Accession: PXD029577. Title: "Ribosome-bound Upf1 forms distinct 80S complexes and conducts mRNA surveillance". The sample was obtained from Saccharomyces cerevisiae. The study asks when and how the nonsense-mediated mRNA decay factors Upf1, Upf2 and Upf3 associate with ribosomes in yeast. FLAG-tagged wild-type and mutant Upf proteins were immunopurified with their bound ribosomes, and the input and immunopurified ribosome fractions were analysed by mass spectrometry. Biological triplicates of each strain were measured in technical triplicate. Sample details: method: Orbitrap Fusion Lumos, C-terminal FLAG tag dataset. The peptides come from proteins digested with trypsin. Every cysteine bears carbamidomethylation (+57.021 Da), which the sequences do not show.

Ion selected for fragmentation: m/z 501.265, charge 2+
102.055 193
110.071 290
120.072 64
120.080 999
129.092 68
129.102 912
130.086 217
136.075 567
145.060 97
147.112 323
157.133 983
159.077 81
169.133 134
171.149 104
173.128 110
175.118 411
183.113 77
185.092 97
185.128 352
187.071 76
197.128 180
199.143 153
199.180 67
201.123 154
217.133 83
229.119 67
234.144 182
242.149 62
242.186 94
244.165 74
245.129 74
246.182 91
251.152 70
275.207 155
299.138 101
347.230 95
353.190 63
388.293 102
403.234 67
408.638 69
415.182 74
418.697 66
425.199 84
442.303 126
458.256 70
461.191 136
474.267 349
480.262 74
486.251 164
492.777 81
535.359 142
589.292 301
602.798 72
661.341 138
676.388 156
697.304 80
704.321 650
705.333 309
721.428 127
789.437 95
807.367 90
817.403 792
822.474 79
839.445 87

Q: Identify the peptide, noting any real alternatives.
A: AIIDDALDR (prob. 99%)

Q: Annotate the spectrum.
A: 157.133: a2 | 175.118: y1 | 185.128: b2 | 403.234: y3 | 415.182: internal IDDA | 474.267: y4 | 589.292: y5 | 704.321: y6 | 817.403: y7

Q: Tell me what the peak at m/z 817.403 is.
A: Identity of m/z 817.403: y7 - the last 7 residues (IDDALDR), charge 1+.

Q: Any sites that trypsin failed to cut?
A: It has none.